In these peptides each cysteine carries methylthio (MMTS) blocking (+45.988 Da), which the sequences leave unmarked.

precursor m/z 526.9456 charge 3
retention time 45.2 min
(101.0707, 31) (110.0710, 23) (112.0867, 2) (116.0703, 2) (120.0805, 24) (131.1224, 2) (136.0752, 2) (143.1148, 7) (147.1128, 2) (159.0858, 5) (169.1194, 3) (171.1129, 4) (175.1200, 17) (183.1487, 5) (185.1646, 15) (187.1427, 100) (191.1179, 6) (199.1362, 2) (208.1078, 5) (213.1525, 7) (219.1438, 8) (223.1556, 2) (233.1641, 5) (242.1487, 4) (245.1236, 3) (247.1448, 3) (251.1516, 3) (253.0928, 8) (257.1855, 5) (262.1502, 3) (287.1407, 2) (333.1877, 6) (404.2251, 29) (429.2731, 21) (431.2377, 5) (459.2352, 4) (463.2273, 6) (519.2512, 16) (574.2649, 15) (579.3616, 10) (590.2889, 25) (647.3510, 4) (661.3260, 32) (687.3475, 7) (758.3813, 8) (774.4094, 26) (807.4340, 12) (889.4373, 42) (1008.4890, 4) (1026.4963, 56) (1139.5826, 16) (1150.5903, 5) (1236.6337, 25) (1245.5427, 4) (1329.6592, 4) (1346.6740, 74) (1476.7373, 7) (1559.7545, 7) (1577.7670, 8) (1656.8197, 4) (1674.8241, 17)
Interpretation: TLQPLHDLAADAASR (confidence 0.99)
Modified residues: none
Matched intensity: 69%
Observed mass: 1577.815 Da
Residues whose order the peaks leave open: T1-Q3
Matched peaks:
101.0707	immonium Q
110.0710	immonium H
112.0867	immonium R-NH3
175.1200	y1
187.1427	a2
223.1556	int. LH-CO
242.1487	int. LQ
245.1236	y2-NH3
251.1516	int. LH
253.0928	int. HD
262.1502	y2
333.1877	y3
404.2251	y4
463.2273	int. PLHD
519.2512	y5
590.2889	y6
647.3510	int. PLHDLA
661.3260	y7
774.4094	y8
889.4373	y9
1008.4890	y10-H2O
1026.4963	y10
1139.5826	y11
1236.6337	y12
1346.6740	y13-H2O

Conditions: Source species: Acipenser baerii. The protease used was trypsin. Instrument = Orbitrap Exploris 480.